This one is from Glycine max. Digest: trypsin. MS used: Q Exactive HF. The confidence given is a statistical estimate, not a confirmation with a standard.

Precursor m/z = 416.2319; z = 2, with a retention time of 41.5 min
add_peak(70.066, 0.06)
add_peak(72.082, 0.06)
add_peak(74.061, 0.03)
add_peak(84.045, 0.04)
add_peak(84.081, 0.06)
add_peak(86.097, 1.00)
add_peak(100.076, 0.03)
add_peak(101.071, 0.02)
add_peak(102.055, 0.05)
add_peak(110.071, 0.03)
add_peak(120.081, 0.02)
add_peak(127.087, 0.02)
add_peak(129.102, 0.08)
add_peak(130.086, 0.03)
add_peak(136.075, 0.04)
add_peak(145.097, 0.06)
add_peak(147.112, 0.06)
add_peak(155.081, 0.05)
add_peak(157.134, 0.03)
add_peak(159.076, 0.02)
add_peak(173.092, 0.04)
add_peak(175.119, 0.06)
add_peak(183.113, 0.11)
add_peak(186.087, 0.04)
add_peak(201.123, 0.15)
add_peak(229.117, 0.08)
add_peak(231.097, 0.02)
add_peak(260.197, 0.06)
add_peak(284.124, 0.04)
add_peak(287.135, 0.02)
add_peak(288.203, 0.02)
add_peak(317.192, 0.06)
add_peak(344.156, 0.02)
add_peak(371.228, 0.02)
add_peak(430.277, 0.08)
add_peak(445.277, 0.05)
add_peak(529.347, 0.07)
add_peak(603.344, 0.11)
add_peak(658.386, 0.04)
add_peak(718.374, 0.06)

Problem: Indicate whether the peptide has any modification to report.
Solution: The answer is no.

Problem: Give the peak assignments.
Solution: 147.112 = y1; 260.197 = y2; 445.277 = y4; 603.344 = y6; 718.374 = y7; 229.117 = b2; 129.102 = y1-H2O; 130.086 = y1-NH3; 371.228 = y3-NH3; 201.123 = a2; 159.076 = internal GT; 186.087 = internal GQ; 287.135 = internal TGQ; 344.156 = internal GTGQ; 74.061 = imm(T); 84.045 = imm(Q-NH3); 84.081 = imm(K-NH3); 86.097 = imm(L/I); 101.071 = imm(Q)

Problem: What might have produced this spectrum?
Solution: LDGTGQLK
Est. probability: 0.99